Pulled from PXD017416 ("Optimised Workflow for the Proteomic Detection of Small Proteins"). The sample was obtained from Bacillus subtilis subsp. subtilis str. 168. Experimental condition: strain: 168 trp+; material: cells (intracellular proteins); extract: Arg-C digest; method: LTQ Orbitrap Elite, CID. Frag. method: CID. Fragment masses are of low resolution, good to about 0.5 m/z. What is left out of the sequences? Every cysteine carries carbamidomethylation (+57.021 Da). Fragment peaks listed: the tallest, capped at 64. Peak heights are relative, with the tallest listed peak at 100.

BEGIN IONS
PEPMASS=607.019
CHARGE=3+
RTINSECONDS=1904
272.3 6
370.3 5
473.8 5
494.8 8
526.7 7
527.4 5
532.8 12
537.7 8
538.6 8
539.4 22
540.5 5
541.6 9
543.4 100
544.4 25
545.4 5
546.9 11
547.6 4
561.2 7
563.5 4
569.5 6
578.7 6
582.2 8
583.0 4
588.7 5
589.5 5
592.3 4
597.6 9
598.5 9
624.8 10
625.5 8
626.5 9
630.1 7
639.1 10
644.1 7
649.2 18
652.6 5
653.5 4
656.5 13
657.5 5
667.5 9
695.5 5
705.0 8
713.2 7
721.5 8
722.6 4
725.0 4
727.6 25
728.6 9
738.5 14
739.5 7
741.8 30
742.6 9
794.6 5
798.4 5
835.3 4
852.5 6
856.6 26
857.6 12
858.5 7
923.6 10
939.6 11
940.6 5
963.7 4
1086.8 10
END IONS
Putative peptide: [-17.0265]-QLIGKTNPKEALPGTIR
Confidence: almost certain, 99%
Modifications: cyclisation to pyroglutamate on the N-terminus
Calculated mass: 1818.0363 Da
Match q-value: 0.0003
Source protein: Nucleoside diphosphate kinase (ndk, P31103)
Location: 87-103
Organism: Bacillus subtilis
Observed mass: 1818.035 Da
Fragment ions: 272.3 = y5++ | 494.8 = y14+++ | 541.6 = y10++ | 543.4 = y5 | 544.4 = y5 13C | 546.9 = b10++ | 582.2 = b11++ | 598.5 = y11++ | 639.1 = b12++ | 649.2 = y12++ | 656.5 = y6 | 657.5 = y6 13C | 713.2 = y13++ | 721.5 = b7-NH3 | 722.6 = b7-NH3 13C | 727.6 = y7 | 728.6 = y7 13C | 738.5 = b7 | 739.5 = b7 13C | 741.8 = y14++ | 856.6 = y8 | 857.6 = y8 13C | 963.7 = b9